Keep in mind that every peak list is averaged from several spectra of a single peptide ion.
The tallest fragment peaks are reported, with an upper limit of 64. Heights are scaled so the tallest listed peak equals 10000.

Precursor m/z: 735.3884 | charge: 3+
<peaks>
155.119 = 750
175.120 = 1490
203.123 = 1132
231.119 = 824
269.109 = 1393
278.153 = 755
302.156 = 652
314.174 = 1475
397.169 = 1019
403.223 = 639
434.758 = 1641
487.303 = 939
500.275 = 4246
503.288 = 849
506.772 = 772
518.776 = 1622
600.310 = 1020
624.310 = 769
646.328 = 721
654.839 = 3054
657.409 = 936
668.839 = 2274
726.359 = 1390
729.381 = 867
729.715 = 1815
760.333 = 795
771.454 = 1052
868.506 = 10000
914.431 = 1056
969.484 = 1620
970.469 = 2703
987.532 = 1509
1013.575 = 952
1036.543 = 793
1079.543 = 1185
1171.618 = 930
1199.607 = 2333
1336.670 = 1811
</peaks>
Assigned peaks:
175.120  y1
487.303  y5
657.409  y7
771.454  y8
868.506  y9
434.758  y9^2+
503.288  y10^2+
987.532  y18^2+
231.119  b2
302.156  b3
1036.543  b9
518.776  b9^2+
1199.607  b10
600.310  b10^2+
1336.670  b11
668.839  b11^2+
203.123  a2
1171.618  a10
729.715  p-17^3+
Leading candidate: VMAVVREHNYHPNAVAAGLR (prob. 0.99)
Molecular formula: C96H154N32O26S | Calculated monoisotopic mass: 2203.1433 Da | Bond coverage: 9 of 19 | Source protein: Catabolite repressor/activator (cra, P0ACP1) | Residues: 38-57 | Species: Escherichia coli | Residues the ladder does not order: V1-M2, V4-N9, A14-V15, A16-L19

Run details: The sample originates from Escherichia coli. Fragmentation by HCD.